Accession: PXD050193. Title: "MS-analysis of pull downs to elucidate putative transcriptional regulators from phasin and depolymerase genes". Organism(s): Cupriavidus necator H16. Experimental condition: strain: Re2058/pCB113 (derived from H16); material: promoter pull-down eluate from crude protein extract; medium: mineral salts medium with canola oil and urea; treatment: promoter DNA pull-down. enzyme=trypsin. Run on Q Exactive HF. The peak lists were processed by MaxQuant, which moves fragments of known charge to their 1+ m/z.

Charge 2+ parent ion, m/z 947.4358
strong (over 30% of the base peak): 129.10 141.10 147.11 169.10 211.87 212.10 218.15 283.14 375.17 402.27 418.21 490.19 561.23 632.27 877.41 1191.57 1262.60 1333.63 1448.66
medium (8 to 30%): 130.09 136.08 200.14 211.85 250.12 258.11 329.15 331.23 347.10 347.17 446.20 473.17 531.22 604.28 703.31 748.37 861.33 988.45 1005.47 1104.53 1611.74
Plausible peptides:
1) APNYDAASVQEAC(cam)DAIAK	99%
Mods: carbamidomethylation on C13
Precursor mass error: -0.2 ppm
Backbone bonds with an ion: 14 of 17
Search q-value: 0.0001
Order not fixed by the main ion series: A1-P2, A12-D14
Matched peaks: y1-H2O at 129.10; y1-NH3 at 130.09; immonium Y at 136.08; a2 at 141.10; y1 at 147.11; b2 at 169.10; y2-H2O at 200.14; PN internal at 212.10; y2 at 218.15; QE internal at 258.11; b3 at 283.14; QEA internal at 329.15; y3 at 331.23; AC(cam)D internal at 347.10; PNY internal at 375.17; y4 at 402.27; a4 at 418.21; b4 at 446.20; PNYD internal at 490.19; b5 at 561.23; a6 at 604.28; b6 at 632.27; b7 at 703.31; y7 at 748.37; y8 at 877.41; y9-NH3 at 988.45; y9 at 1005.47; y10 at 1104.53; y11 at 1191.57; y12 at 1262.60; y13 at 1333.63; y14 at 1448.66; y15 at 1611.74